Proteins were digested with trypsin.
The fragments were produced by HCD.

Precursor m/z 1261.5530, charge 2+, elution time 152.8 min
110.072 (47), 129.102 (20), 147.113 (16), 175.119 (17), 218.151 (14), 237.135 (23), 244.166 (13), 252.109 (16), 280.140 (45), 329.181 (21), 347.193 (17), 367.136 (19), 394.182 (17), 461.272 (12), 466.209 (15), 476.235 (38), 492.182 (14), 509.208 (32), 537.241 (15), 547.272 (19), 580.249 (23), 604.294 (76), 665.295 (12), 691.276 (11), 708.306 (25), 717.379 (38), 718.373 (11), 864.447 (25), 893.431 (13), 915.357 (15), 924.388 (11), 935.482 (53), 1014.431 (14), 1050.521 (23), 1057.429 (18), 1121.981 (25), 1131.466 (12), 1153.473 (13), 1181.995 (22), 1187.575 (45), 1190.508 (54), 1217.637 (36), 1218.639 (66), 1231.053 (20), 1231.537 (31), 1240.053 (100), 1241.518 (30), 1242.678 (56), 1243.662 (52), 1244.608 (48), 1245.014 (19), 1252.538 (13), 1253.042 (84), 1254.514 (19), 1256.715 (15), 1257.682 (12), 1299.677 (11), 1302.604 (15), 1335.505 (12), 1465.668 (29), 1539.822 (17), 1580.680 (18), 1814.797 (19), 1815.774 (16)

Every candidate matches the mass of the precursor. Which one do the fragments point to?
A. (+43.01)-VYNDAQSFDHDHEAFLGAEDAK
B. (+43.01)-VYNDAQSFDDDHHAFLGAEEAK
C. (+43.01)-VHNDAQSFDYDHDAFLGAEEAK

Answer: C ((+43.01)-VHNDAQSFDYDHDAFLGAEEAK). How many b and y ions match? 7 for A, 10 for B and 23 for C.

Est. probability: 0.99
Assigned peaks: 110.072 [imm(H)], 129.102 [y1-H2O], 147.113 [y1], 218.151 [y2], 252.109 [internal HN], 280.140 [b2], 329.181 [y3-H2O], 347.193 [y3], 367.136 [internal HND], 394.182 [b3], 476.235 [y4], 492.182 [b4-NH3], 509.208 [b4], 547.272 [y5], 580.249 [b5], 604.294 [y6], 691.276 [b6-NH3], 708.306 [b6], 717.379 [y7], 864.447 [y8], 924.388 [b8-H2O], 935.482 [y9], 1050.521 [y10], 1057.429 [b9], 1121.981 [y20^2], 1181.995 [y21-NH3^2], 1187.575 [y11], 1190.508 [y21^2], 1252.538 [p-H2O^2], 1253.042 [p-NH3^2], 1302.604 [y12], 1465.668 [y13], 1580.680 [y14], 1814.797 [y16]